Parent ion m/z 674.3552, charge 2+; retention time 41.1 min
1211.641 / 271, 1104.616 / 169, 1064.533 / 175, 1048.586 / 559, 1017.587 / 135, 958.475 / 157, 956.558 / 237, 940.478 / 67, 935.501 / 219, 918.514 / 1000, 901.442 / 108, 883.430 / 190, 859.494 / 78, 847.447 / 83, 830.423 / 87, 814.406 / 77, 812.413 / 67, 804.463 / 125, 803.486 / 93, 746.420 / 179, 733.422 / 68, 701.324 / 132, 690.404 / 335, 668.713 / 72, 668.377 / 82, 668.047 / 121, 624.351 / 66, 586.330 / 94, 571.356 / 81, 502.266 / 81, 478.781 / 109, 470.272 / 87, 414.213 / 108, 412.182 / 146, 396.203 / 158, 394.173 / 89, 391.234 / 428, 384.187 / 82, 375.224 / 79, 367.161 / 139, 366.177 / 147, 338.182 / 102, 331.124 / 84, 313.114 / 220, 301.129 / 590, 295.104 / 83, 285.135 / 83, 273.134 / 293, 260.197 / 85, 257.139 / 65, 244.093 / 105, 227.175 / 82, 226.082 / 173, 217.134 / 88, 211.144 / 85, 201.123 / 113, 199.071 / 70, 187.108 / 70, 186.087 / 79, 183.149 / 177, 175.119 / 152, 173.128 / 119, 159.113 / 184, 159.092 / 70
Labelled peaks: 260.197 y2 +LK, 375.224 y3 +D, 690.404 y5 +TK(hib), 803.486 y6 +I, 918.514 y7 +D, 1017.587 y8 +V, 1104.616 y9 +S, 244.093 b2 +EN, 331.124 b3 +S, 226.082 b2-H2O, 313.114 b3-H2O, 412.182 b4-H2O
Suggested sequence: ENSVDITK(hib)DLK, probability 0.90
Calculated monoisotopic mass: 1346.6929 Da
Bond coverage: 7 of 10
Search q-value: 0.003

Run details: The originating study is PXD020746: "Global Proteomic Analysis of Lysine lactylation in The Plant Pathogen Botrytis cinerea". Conditions of this sample: organism: Botrytis cinerea; strain: B05.10; material: mycelium; genotype: wild type; medium: YEPD; extract: anti-lactyllysine enriched tryptic peptides. Cleaved with trypsin. Mass spectrometer: Q Exactive HF. Fragmentation method: HCD.